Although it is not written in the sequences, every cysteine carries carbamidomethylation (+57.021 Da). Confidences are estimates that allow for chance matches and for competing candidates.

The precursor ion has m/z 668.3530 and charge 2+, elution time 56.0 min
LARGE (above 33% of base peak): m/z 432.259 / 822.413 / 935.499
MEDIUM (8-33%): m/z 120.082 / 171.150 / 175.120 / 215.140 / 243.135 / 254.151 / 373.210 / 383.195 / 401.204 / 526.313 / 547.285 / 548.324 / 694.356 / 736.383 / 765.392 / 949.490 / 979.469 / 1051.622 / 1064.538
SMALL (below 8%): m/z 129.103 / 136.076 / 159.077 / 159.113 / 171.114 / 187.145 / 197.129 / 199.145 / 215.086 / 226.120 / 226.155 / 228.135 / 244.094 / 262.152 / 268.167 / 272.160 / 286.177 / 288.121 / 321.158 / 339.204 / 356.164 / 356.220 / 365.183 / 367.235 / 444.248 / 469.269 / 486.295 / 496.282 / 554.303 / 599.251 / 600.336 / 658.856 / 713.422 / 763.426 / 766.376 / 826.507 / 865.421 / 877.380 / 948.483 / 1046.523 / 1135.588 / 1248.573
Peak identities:
- 175.120: y1 +R
- 262.152: y2 +S
- 432.259: y4 +GL
- 547.285: y5 +D
- 694.356: y6 +F
- 765.392: y7 +A
- 822.413: y8 +G
- 935.499: y9 +L
- 1064.538: y10 +E
- 159.077: b2 +GT
- 272.160: b3 +L
- 401.204: b4 +E
- 1046.523: y10-H2O
- 254.151: b3-H2O
- 496.282: b5-H2O
- 373.210: a4
- 171.114: internal LG
- 187.145: internal TL-CO
- 197.129: internal TL-H2O
- 215.140: internal TL
- 243.135: internal LE
- 356.220: internal LEL
- 120.082: Imm-F
Putative peptide: GTLELGAFDGLSR
ID confidence: 99%
Runners-up: n/a
PTMs: none
Backbone bonds with an ion: 10 of 12
Stretches of unproven order: G1-T2, G10-L11

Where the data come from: Sample from Homo sapiens. Tandem mass spectra were obtained by HCD.